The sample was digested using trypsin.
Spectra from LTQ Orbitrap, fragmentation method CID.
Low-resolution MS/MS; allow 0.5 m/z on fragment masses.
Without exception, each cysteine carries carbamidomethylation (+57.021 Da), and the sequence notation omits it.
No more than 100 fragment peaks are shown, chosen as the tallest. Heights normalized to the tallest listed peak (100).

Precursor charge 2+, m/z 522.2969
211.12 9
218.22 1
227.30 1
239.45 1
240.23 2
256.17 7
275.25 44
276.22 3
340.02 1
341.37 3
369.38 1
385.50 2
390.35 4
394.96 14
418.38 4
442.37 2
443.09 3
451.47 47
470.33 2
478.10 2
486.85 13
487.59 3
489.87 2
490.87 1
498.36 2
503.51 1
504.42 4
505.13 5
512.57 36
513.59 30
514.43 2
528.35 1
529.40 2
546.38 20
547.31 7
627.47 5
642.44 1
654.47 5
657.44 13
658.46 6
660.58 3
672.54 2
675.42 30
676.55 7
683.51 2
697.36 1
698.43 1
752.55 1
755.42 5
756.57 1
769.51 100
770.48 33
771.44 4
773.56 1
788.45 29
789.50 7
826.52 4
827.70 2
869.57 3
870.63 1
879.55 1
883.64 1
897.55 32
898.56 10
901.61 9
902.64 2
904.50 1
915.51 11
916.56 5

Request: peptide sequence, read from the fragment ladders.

The precursor's neutral mass is 1042.579 Da, given m/z 522.2969 and charge 2+.

Start at 19.018 (water plus a proton) and follow the y series from the C-terminus:
y 275.25: +256.23 = a mass that would fit K/Q + K/Q
y 390.35: +115.10 = D
y 546.38: +156.03 = R
y 675.42: +129.04 = E
y 788.45: +113.03 = L/I
y 901.61: +113.16 = L/I
Interval from the last y ion to the full peptide (MH+): 141.98 = a mass that would fit A + A

With a proton (1.007) as the starting point, the b ladder from the N-terminus reads:
b 256.17: +255.16 = a gap consistent with R + V
b 498.36: +242.19 = a gap consistent with E + L/I, or K/Q + N
b 654.47: +156.11 = R
b 769.51: +115.04 = D
b 826.52: +57.01 = G
b 897.55: +71.03 = A
MH+ minus water minus the last b ion: 128.03 = K/Q

The steps fix {141.98}LLERDGA(K/Q), where a mass stands for residues that they leave open. I and L are not distinguished.

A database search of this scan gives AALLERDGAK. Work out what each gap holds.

AA accounts for the 141.98 gap (calc. 142.074).
Peptide mass: 1042.577 Da (calculated).

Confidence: very high, 99%
Annotated peaks: 256.17 is b(3), 275.25 is y(3), 341.37 is a(4), 390.35 is y(4), 394.96 is y(7)(2+), 451.47 is y(8)(2+), 486.85 is y(9)(2+), 498.36 is b(5), 529.40 is y(5)-17, 546.38 is y(5), 547.31 is y(5) M+1, 654.47 is b(6), 657.44 is y(6)-18, 675.42 is y(6), 676.55 is y(6) M+1, 769.51 is b(7), 770.48 is b(7) M+1, 788.45 is y(7), 789.50 is y(7) M+1, 826.52 is b(8), 827.70 is b(8) M+1, 869.57 is a(9), 897.55 is b(9), 898.56 is b(9) M+1, 901.61 is y(8), 902.64 is y(8) M+1